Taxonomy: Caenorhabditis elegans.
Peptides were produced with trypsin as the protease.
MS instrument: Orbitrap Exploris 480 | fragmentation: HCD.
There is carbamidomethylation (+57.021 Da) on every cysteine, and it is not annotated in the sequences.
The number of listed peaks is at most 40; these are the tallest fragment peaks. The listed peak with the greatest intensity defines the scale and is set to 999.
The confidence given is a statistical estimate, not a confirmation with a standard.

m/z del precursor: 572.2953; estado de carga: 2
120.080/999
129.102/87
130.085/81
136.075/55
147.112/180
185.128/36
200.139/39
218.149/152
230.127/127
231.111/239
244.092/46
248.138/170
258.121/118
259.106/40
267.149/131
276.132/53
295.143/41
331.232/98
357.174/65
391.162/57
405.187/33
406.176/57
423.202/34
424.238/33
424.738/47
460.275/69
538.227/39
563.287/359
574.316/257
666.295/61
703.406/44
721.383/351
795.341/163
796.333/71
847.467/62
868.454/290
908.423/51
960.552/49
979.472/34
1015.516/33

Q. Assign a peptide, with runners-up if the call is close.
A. QFFFNELAK
Estimated confidence: 0.99

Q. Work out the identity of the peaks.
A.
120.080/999 [imm(F)]
129.102/87 [y1-H2O+]
130.085/81 [y1-NH3+]
136.075/55 [?]
147.112/180 [y1+]
185.128/36 [internal LA]
200.139/39 [y2-H2O+]
218.149/152 [y2+]
230.127/127 [?]
231.111/239 [?]
244.092/46 [internal NE]
248.138/170 [a2+]
258.121/118 [b2-H2O+]
259.106/40 [b2-NH3+]
267.149/131 [internal FF-CO]
276.132/53 [b2+]
295.143/41 [internal FF]
331.232/98 [y3+]
357.174/65 [internal NEL]
391.162/57 [internal FNE]
405.187/33 [b3-H2O+]
406.176/57 [b3-NH3+]
423.202/34 [b3+]
424.238/33 [?]
424.738/47 [?]
460.275/69 [y4+]
538.227/39 [internal FFNE]
563.287/359 [parent-H2O++]
574.316/257 [y5+]
666.295/61 [b5-H2O+]
703.406/44 [?]
721.383/351 [y6+]
795.341/163 [b6-H2O+]
796.333/71 [b6-NH3+]
847.467/62 [?]
868.454/290 [y7+]
908.423/51 [b7-H2O+]
960.552/49 [?]
979.472/34 [b8-H2O+]
1015.516/33 [y8+]

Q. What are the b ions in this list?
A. b2 and b3.

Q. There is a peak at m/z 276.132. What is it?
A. The signal at m/z 276.132 corresponds to b2+, namely the first 2 residues (QF), charge 1+.

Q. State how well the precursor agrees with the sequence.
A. The theoretical m/z is 572.2953, which gives an error of 0.0 ppm.